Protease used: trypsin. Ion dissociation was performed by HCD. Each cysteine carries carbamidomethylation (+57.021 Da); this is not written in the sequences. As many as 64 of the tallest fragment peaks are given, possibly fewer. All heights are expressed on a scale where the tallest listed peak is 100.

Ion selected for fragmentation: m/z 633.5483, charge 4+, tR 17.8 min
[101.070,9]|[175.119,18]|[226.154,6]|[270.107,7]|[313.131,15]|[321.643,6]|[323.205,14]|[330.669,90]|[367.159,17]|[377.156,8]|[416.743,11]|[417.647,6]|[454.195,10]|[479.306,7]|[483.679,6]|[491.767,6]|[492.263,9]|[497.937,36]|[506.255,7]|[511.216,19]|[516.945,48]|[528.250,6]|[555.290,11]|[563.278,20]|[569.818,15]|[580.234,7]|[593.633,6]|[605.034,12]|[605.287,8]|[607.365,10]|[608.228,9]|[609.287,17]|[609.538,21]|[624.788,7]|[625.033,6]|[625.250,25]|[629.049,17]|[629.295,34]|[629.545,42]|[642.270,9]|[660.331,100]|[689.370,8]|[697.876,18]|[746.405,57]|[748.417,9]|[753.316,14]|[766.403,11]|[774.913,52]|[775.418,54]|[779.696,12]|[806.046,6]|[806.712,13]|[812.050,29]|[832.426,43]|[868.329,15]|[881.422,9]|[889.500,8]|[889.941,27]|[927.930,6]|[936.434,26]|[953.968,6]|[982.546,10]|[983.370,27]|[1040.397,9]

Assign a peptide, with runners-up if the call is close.
PPGDSGNQDDGPQQRPPKPGGHHR, highly likely, 90%

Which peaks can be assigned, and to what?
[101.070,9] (immonium Q)|[175.119,18] (y1)|[226.154,6] (PK internal)|[270.107,7] (PGD internal)|[313.131,15] (?)|[321.643,6] (?)|[323.205,14] (PPK internal)|[330.669,90] (y6++)|[367.159,17] (b4)|[377.156,8] (?)|[416.743,11] (?)|[417.647,6] (?)|[454.195,10] (b5)|[479.306,7] (RPPK internal)|[483.679,6] (?)|[491.767,6] (y9++)|[492.263,9] (?)|[497.937,36] (y13+++)|[506.255,7] (y4)|[511.216,19] (b6)|[516.945,48] (y14+++)|[528.250,6] (?)|[555.290,11] (y15+++)|[563.278,20] (y5)|[569.818,15] (y10++)|[580.234,7] (?)|[593.633,6] (y16+++)|[605.034,12] (?)|[605.287,8] (?)|[607.365,10] (?)|[608.228,9] (b7-NH3)|[609.287,17] (y23++++)|[609.538,21] (y23++++ isotope)|[624.788,7] (?)|[625.033,6] (?)|[625.250,25] (b7)|[629.049,17] (parent-H2O++++)|[629.295,34] (parent-NH3++++)|[629.545,42] (parent-NH3++++ isotope)|[642.270,9] (?)|[660.331,100] (y6)|[689.370,8] (y12-NH3++)|[697.876,18] (y12++)|[746.405,57] (y13++)|[748.417,9] (?)|[753.316,14] (b8)|[766.403,11] (y14-NH3++)|[774.913,52] (y14++)|[775.418,54] (y14++ isotope)|[779.696,12] (y22+++)|[806.046,6] (?)|[806.712,13] (?)|[812.050,29] (y23+++)|[832.426,43] (y15++)|[868.329,15] (b9)|[881.422,9] (y16-NH3++)|[889.500,8] (?)|[889.941,27] (y16++)|[927.930,6] (b18-NH3++)|[936.434,26] (b18++)|[953.968,6] (y17++)|[982.546,10] (y9)|[983.370,27] (b10)|[1040.397,9] (b11)